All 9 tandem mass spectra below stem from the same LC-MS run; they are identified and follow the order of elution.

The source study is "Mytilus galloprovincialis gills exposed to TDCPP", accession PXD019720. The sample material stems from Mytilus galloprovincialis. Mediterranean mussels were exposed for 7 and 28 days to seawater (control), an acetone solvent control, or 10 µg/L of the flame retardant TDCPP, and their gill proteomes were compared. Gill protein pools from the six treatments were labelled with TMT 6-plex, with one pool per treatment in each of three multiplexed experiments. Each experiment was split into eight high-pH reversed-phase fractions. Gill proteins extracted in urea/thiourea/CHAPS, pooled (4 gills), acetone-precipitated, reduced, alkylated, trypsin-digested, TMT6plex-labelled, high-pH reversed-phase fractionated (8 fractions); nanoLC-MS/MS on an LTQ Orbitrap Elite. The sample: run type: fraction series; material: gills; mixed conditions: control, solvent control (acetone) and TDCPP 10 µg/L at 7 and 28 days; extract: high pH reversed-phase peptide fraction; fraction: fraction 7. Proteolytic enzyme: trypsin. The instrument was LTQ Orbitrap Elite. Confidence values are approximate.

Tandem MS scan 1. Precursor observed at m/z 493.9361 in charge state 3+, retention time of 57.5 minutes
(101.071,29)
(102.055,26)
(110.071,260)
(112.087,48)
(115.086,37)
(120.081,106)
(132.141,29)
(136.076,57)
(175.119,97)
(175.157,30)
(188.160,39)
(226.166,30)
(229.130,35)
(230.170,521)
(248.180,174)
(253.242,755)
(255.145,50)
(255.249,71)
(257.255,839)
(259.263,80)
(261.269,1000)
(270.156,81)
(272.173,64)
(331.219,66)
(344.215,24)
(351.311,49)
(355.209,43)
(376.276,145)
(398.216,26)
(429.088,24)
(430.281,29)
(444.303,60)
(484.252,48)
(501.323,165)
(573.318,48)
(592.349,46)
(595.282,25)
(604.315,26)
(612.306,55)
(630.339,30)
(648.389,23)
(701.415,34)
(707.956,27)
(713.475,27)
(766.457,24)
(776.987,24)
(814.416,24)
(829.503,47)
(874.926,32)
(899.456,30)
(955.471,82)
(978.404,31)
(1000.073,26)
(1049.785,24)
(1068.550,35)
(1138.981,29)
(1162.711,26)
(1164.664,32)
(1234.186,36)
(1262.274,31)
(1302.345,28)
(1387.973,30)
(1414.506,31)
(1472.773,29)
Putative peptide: (+229.16)-TIGFRQEM(+15.99)PR
Reliability: 0.90
Peak labels: Imm-Q = 101.071 | Imm-E = 102.055 | Imm-R-NH3 = 112.087 | Imm-F = 120.081 | y1+ = 175.119 | intact tag = 230.170 | y2-NH3+ = 255.145 | y2+ = 272.173 | b1+ = 331.219 | y3-CH4SO+ = 355.209 | b2+ = 444.303 | y4-CH4SO+ = 484.252 | b3+ = 501.323 | b4+ = 648.389

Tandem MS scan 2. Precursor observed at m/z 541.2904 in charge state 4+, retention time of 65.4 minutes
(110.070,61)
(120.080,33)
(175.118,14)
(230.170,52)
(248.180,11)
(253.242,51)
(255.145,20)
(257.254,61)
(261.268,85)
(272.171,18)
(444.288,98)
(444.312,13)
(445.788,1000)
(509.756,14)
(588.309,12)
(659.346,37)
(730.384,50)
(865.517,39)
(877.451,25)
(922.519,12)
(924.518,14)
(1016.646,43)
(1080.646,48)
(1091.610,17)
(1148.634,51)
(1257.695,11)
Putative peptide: (+229.16)-YK(+229.16)DPEGHFAASTQPR
Reliability: 0.99
Peak labels: Imm-H = 110.070 | Imm-F = 120.080 | y1+ = 175.118 | intact tag = 230.170 | y2-NH3+ = 255.145 | y2+ = 272.171 | y5+ = 588.309 | y6+ = 659.346 | y7+ = 730.384 | b3+ = 865.517 | y8+ = 877.451 | b5+ = 1091.610 | b6+ = 1148.634

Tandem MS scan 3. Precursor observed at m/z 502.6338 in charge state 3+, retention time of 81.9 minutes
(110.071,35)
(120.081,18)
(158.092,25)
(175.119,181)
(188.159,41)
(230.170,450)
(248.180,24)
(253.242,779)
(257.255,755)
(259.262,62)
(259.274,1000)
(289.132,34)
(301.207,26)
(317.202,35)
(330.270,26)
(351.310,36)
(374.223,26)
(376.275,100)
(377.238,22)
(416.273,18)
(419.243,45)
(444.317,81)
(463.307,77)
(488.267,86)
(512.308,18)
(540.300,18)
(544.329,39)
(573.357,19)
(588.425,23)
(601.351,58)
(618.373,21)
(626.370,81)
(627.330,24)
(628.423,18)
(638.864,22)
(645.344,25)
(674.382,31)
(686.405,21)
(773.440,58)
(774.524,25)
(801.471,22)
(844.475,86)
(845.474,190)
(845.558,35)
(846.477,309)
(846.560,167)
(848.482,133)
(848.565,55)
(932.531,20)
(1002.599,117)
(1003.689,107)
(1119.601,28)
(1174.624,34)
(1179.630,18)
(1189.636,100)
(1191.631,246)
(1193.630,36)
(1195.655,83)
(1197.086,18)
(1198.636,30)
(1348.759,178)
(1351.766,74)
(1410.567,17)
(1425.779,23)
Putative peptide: (+229.16)-GSNIK(+229.16)EIMR
Reliability: 0.90
Peak labels: y1-NH3+ = 158.092 | y1+ = 175.119 | intact tag = 230.170 | y2-NH3+ = 289.132 | b2+ = 374.223 | y3+ = 419.243 | b3+ = 488.267 | b6++ = 544.329 | a4+ = 573.357 | b4+ = 601.351

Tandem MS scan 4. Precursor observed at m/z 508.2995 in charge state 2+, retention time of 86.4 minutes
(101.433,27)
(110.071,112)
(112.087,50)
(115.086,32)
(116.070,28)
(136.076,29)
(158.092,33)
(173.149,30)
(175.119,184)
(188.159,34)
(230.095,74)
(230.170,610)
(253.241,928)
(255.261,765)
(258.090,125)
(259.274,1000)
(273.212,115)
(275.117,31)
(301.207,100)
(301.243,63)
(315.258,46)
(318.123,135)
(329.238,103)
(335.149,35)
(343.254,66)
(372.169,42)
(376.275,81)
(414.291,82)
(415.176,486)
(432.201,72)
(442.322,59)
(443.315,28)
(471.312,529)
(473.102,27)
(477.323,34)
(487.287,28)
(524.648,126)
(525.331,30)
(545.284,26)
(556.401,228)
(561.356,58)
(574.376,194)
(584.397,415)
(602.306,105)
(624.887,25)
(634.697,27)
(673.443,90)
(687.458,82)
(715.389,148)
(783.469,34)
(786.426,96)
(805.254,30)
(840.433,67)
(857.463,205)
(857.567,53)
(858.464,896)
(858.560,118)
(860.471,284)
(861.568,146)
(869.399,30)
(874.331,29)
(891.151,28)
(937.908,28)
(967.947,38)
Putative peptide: (+229.16)-ALGLPC(+57.02)R
Reliability: 0.98
Peak labels: Imm-R-NH3 = 112.087 | y1-NH3+ = 158.092 | y1+ = 175.119 | intact tag = 230.170 | a1+ = 273.212 | b1+ = 301.207 | y2-NH3+ = 318.123 | y2+ = 335.149 | b2+ = 414.291 | y3-NH3+ = 415.176 | y3+ = 432.201 | a3+ = 443.315 | b3+ = 471.312 | y4+ = 545.284 | a4+ = 556.401 | b4+ = 584.397 | y5+ = 602.306 | y6+ = 715.389

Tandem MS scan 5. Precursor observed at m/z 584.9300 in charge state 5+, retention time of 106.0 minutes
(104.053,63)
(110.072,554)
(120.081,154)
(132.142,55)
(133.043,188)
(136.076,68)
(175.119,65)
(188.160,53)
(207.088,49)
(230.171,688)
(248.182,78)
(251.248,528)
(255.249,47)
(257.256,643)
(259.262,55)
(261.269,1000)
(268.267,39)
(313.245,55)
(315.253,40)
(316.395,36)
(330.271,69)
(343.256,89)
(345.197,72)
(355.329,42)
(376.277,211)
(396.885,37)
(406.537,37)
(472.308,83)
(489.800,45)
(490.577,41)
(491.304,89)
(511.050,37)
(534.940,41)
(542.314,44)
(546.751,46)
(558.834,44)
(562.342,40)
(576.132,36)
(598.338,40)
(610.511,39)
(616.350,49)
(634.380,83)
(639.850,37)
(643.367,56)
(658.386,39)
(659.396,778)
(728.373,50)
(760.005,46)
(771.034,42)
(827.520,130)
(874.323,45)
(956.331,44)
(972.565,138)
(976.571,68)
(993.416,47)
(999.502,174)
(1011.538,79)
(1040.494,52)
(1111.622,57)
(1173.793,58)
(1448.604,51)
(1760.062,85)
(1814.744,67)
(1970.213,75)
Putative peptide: (+229.16)-DK(+229.16)DVFMTC(+57.02)VVHNK(+229.16)PADK(+229.16)
Reliability: 0.90
Peak labels: Imm-M = 104.053 | Imm-H = 110.072 | Imm-F = 120.081 | Imm-C(cam) = 133.043 | intact tag = 230.171 | b1+ = 345.197 | y1+ = 376.277 | y2+ = 491.304 | y3+ = 562.342 | y7++ = 634.380 | b7-NH3++ = 639.850 | y4+ = 659.396 | b8++ = 728.373

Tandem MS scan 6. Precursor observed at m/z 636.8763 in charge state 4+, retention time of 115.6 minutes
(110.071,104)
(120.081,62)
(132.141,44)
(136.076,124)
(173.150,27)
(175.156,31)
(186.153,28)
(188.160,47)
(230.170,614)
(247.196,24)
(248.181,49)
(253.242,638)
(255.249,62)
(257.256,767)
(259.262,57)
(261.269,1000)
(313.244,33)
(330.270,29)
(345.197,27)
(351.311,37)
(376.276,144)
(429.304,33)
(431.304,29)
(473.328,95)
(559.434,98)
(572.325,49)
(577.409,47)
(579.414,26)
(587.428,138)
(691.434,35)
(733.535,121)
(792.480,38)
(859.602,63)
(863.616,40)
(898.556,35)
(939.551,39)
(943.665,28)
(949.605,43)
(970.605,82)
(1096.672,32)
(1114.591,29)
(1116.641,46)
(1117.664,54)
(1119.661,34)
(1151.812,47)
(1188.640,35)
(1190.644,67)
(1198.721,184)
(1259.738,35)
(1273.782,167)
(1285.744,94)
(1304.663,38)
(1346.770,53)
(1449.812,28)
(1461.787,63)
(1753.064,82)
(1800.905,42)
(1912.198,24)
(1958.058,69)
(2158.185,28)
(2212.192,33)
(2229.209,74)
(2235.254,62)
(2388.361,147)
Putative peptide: (+229.16)-K(+229.16)PTANLDSYFTDK(+229.16)K(+229.16)
Reliability: 0.99
Peak labels: Imm-F = 120.081 | Imm-Y = 136.076 | intact tag = 230.170 | y1+ = 376.276 | a1+ = 559.434 | b1+ = 587.428 | y2+ = 733.535 | y4+ = 949.605 | b5+ = 970.605 | y5+ = 1096.672 | b7+ = 1198.721 | y6+ = 1259.738 | b8+ = 1285.744 | y7+ = 1346.770 | y8+ = 1461.787 | y13+ = 1958.058

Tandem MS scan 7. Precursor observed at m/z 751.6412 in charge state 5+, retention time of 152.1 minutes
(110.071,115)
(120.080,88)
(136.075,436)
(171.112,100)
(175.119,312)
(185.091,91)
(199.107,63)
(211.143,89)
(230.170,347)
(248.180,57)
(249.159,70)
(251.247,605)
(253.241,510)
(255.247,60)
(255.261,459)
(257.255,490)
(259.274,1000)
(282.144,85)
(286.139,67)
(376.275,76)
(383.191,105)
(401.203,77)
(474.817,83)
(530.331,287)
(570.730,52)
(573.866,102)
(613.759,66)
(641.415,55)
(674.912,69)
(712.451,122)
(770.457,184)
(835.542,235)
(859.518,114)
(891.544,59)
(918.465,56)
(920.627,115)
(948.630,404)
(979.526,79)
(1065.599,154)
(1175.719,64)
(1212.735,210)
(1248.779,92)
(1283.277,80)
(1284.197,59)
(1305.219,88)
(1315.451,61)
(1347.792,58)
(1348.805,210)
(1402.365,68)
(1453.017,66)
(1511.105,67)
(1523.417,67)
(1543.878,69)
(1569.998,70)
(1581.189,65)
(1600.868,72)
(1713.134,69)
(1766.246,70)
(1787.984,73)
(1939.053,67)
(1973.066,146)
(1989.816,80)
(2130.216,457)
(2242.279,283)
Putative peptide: (+229.16)-K(+229.16)FTLPTTTYIGGSETEK(+229.16)PLK(+229.16)DIIER
Reliability: 0.90
Peak labels: Imm-F = 120.080 | Imm-Y = 136.075 | y1+ = 175.119 | intact tag = 230.170 | internal-PTTT = 401.203 | b4++ = 474.817 | y4+ = 530.331 | b6++ = 573.866 | b8++ = 674.912 | b3+ = 835.542 | y11-H2O++ = 891.544 | a4+ = 920.627 | b4+ = 948.630 | y15++ = 1065.599 | y8+ = 1212.735 | b8+ = 1348.805 | y9+ = 1569.998 | y15+ = 2130.216

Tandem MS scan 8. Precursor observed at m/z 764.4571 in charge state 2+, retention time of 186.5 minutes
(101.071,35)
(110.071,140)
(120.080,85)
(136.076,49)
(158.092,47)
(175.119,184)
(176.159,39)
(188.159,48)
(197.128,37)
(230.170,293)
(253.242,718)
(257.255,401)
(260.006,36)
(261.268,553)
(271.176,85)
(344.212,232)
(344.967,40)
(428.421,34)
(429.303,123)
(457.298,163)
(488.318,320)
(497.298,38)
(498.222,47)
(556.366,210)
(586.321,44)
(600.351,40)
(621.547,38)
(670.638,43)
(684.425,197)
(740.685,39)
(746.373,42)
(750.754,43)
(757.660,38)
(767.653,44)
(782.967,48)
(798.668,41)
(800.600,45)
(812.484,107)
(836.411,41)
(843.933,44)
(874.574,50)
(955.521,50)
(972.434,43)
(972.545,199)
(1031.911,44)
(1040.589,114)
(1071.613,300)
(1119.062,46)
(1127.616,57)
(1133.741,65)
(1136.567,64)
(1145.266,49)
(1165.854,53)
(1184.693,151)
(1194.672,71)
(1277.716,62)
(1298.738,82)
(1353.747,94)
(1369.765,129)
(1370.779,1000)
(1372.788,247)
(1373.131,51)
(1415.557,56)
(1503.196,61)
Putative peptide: (+229.16)-NIVQQLDSILR
Reliability: 0.99
Peak labels: Imm-Q = 101.071 | y1-NH3+ = 158.092 | y1+ = 175.119 | intact tag = 230.170 | y2-NH3+ = 271.176 | b1+ = 344.212 | a2+ = 429.303 | b2+ = 457.298 | y4+ = 488.318 | b3+ = 556.366 | y5-NH3+ = 586.321 | b4+ = 684.425 | b5+ = 812.484 | y8-NH3+ = 955.521 | y8+ = 972.545 | b7+ = 1040.589 | y9+ = 1071.613 | b8+ = 1127.616 | y10+ = 1184.693

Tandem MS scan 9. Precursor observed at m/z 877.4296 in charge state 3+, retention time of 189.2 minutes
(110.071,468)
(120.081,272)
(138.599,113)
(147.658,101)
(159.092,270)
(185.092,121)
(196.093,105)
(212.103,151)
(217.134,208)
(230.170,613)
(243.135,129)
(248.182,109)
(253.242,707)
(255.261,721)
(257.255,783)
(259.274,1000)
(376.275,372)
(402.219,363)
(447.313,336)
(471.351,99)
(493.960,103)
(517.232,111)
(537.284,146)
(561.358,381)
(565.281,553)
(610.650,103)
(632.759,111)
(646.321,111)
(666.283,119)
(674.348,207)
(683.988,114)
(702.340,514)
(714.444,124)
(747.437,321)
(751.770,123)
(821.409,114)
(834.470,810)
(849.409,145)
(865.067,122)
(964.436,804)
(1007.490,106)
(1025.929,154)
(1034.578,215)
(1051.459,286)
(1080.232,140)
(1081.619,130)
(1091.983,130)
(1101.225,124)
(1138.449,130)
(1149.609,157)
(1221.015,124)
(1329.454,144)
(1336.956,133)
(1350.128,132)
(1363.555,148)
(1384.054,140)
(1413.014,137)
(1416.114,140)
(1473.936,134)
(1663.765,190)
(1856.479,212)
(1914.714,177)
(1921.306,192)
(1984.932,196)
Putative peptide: (+229.16)-GDYHFDSPFWDSISWNAK(+229.16)
Reliability: 0.99
Peak labels: Imm-H = 110.071 | Imm-F = 120.081 | Imm-W = 159.092 | internal-SP = 185.092 | intact tag = 230.170 | y1+ = 376.275 | b2+ = 402.219 | y2+ = 447.313 | b7-H2O++ = 517.232 | a3+ = 537.284 | y3+ = 561.358 | b3+ = 565.281 | a4+ = 674.348 | b4+ = 702.340 | y4+ = 747.437 | a5+ = 821.409 | y5+ = 834.470 | b5+ = 849.409 | b6+ = 964.436 | y7+ = 1034.578 | b7+ = 1051.459 | y8+ = 1149.609